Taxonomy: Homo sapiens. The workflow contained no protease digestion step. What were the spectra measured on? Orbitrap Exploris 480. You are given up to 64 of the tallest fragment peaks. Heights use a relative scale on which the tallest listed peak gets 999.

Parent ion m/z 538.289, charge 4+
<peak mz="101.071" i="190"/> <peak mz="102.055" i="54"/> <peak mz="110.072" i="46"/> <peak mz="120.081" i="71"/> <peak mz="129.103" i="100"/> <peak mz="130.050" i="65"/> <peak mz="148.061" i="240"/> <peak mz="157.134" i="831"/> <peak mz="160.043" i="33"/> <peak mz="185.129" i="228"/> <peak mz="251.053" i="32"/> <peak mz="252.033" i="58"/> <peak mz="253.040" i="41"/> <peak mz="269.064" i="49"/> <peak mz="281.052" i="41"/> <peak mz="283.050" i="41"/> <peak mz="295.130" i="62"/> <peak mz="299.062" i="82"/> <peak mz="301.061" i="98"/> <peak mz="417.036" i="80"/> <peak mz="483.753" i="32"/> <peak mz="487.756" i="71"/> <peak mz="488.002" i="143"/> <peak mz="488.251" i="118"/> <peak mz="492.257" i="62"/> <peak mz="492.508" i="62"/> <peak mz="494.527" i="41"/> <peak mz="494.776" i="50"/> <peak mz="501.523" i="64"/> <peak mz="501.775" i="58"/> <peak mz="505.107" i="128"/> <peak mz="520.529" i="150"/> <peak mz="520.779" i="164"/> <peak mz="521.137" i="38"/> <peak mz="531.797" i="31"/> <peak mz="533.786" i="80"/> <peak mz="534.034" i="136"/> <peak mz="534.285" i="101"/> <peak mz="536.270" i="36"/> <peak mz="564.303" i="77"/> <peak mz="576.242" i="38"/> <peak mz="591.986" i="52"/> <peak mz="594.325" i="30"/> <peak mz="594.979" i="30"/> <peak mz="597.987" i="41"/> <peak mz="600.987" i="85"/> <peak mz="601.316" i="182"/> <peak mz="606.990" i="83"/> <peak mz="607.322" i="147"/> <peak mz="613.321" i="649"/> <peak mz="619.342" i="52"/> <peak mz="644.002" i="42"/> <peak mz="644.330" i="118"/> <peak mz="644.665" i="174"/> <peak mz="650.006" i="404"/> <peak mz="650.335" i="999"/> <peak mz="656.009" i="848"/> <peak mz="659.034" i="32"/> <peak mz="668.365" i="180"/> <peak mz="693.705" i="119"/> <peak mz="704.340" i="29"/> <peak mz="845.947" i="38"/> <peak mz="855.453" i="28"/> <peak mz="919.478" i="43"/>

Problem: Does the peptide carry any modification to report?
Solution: No modifications to list.

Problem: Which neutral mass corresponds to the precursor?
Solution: Neutral mass = 4 × (m/z − 1.00728) = 2149.127 Da.

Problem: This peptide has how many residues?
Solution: 19 residues in total.

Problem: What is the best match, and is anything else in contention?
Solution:
#1 ALQGAKERAHQQKKHSGFE (confidence 99%)

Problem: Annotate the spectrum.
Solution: y1 148.061, y2 295.130, y5 576.242, y6 704.340, y14²⁺ 855.453, y16²⁺ 919.478, y16³⁺ 613.321, y17³⁺ 656.009, y17⁴⁺ 492.257, y18³⁺ 693.705, y18⁴⁺ 520.529, b2 185.129, b10²⁺ 531.797, b17³⁺ 619.342, b18³⁺ 668.365, y1-H2O 130.050, y9-NH3²⁺ 536.270, a2 157.134, prec-H2O⁴⁺ 533.786, prec-NH3⁴⁺ 534.034, imm(Q) 101.071, imm(E) 102.055, imm(H) 110.072, imm(F) 120.081, y17⁴⁺ 13C 492.508, y18⁴⁺ 13C 520.779, prec-NH3⁴⁺ 13C 534.285